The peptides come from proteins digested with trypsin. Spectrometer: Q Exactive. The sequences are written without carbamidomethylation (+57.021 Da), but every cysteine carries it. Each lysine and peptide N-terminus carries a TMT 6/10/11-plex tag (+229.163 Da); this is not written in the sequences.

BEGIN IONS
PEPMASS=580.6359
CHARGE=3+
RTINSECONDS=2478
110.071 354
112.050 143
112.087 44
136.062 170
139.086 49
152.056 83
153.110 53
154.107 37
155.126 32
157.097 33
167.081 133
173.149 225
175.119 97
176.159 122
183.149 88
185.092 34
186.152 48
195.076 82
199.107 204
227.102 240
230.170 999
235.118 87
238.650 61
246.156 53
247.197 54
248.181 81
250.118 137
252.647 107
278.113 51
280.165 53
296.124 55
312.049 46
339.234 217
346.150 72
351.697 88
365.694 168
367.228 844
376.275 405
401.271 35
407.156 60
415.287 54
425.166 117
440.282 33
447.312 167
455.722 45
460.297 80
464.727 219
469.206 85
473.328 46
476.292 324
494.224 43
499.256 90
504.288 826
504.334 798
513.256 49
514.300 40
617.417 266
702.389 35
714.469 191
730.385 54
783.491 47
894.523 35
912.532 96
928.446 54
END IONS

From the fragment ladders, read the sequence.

The precursor has m/z 580.6359 and charge 3+, which gives a neutral mass of 1738.886 Da.

The y series is read from the C-terminus and starts from water plus a proton (19.018):
y1 376.275: +357.257 = K(+229.16)
y2 447.312: +71.037 = A
y3 504.334: +57.022 = G
y4 617.417: +113.083 = L/I
y5 714.469: +97.052 = P
From the final y ion to the whole peptide (MH+): 1025.42 = an unread stretch

b ladder as read from the N-terminus, with a proton (1.007) as the base:
b1 367.228: +366.221 = H with the terminal +229.16
b2 504.288: +137.060 = H
b4 730.385: +226.097 = tentatively E + P, order unknown

From b 730.385, y 714.469 and the neutral mass: 296.05 = an unread stretch

Reading, N- to C-terminus: HH<226.097><296.05>PLGAK (unresolved stretches are given as masses). L is written for L/I.

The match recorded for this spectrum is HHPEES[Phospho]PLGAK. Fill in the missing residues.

226.097: PE, 226.095 by calculation
296.05: ES[Phospho], 296.041 by calculation
Its calculated mass is 1738.881 Da, and the precursor gives 1738.886.

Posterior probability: 99%
Annotated peaks: 110.07 -> Imm-H | 199.11 -> internal-PE-CO | 227.10 -> internal-PE | 230.17 -> cleaved tag | 235.12 -> internal-HP | 252.65 -> b(2)++ | 339.23 -> a(1)+ | 365.69 -> b(4)++ | 367.23 -> b(1)+ | 376.28 -> y(1)+ | 447.31 -> y(2)+ | 464.73 -> b(6)-H3PO4++ | 476.29 -> a(2)+ | 504.29 -> b(2)+ | 504.33 -> y(3)+ | 513.26 -> b(7)-H3PO4++ | 617.42 -> y(4)+ | 702.39 -> a(4)+ | 714.47 -> y(5)+ | 730.39 -> b(4)+ | 783.49 -> y(6)-H3PO4+ | 912.53 -> y(7)-H3PO4+ | 928.45 -> b(6)-H3PO4+